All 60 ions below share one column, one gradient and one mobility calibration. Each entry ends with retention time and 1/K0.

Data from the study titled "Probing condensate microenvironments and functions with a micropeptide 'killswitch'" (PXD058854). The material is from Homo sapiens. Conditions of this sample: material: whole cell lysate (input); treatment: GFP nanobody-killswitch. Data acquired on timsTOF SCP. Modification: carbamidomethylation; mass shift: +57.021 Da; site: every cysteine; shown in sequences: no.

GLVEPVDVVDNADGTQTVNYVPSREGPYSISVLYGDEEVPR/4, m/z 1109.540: 51.4 min, 1/K0 1.022
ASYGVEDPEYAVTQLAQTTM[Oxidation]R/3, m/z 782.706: 44.9 min, 1/K0 1.038
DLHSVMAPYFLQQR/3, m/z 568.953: 44.6 min, 1/K0 0.863
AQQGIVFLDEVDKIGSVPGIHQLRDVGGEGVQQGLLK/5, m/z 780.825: 53.2 min, 1/K0 1.029
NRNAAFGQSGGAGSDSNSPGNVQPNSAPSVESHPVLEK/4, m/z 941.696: 26.4 min, 1/K0 1.063
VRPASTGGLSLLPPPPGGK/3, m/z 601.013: 36.2 min, 1/K0 0.884
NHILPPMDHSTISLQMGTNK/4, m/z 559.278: 35.9 min, 1/K0 0.835
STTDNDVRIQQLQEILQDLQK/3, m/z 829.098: 55.2 min, 1/K0 0.947
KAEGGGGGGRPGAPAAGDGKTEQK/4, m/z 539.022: 10.6 min, 1/K0 0.885
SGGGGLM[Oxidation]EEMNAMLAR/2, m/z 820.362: 41.2 min, 1/K0 1.059
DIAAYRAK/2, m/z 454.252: 13.5 min, 1/K0 0.831
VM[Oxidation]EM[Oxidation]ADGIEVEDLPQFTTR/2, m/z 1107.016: 42.6 min, 1/K0 1.233
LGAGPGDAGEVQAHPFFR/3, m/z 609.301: 33.3 min, 1/K0 0.905
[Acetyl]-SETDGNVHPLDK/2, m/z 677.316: 37.3 min, 1/K0 0.996
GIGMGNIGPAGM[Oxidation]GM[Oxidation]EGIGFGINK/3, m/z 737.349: 42.9 min, 1/K0 0.981
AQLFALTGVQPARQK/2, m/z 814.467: 36.0 min, 1/K0 1.156
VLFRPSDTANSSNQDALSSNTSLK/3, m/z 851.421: 30.6 min, 1/K0 0.966
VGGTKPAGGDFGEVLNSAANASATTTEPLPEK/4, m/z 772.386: 39.9 min, 1/K0 1.050
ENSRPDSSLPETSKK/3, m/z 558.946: 12.0 min, 1/K0 0.839
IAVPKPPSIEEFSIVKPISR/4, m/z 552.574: 45.4 min, 1/K0 0.873
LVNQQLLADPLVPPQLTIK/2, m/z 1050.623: 54.4 min, 1/K0 1.243
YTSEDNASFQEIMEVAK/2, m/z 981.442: 43.6 min, 1/K0 1.148
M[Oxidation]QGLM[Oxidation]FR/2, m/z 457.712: 21.8 min, 1/K0 0.785
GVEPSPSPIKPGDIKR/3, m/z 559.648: 21.5 min, 1/K0 0.814
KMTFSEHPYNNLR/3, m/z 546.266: 22.1 min, 1/K0 0.878
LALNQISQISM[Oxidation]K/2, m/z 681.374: 35.1 min, 1/K0 0.994
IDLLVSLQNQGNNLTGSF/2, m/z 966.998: 58.3 min, 1/K0 1.162
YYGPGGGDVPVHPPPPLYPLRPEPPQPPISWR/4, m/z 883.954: 48.3 min, 1/K0 1.086
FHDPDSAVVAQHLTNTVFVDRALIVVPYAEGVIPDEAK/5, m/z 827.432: 56.1 min, 1/K0 1.092
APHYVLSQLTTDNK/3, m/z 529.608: 28.9 min, 1/K0 0.784
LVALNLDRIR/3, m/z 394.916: 35.7 min, 1/K0 0.740
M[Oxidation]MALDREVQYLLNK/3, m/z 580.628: 44.3 min, 1/K0 0.845
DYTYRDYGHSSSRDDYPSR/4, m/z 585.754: 16.2 min, 1/K0 0.892
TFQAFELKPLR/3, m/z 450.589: 39.0 min, 1/K0 0.803
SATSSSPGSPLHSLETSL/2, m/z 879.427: 41.3 min, 1/K0 1.106
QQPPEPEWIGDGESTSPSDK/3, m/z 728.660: 31.1 min, 1/K0 0.985
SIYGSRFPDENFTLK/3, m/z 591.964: 37.7 min, 1/K0 0.844
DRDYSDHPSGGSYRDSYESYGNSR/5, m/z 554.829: 16.4 min, 1/K0 0.877
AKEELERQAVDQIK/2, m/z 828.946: 19.2 min, 1/K0 1.141
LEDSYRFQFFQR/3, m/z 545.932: 39.1 min, 1/K0 0.796
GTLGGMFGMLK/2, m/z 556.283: 46.5 min, 1/K0 0.914
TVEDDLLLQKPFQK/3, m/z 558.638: 38.3 min, 1/K0 0.869
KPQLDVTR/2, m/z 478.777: 14.1 min, 1/K0 0.839
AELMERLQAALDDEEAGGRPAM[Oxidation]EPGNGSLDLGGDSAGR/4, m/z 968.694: 46.4 min, 1/K0 0.991
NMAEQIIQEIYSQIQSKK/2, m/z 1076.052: 61.9 min, 1/K0 1.354
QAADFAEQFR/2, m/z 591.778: 29.0 min, 1/K0 0.878
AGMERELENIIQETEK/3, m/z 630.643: 44.9 min, 1/K0 0.852
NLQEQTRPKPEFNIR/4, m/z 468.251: 23.5 min, 1/K0 0.813
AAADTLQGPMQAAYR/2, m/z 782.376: 29.6 min, 1/K0 1.031
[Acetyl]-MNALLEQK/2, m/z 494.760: 40.9 min, 1/K0 0.844
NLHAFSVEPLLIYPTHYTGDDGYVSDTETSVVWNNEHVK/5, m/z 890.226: 50.4 min, 1/K0 1.112
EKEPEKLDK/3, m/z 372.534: 10.7 min, 1/K0 0.728
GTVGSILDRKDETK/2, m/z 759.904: 18.9 min, 1/K0 1.075
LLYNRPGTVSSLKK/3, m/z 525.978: 20.1 min, 1/K0 0.803
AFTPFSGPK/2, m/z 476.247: 29.9 min, 1/K0 0.790
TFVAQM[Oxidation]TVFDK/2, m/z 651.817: 31.2 min, 1/K0 0.949
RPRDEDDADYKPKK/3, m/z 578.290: 10.6 min, 1/K0 0.812
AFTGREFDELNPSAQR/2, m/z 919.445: 31.2 min, 1/K0 1.140
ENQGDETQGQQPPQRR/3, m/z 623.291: 10.9 min, 1/K0 0.820
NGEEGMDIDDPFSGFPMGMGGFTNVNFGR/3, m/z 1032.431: 61.8 min, 1/K0 1.051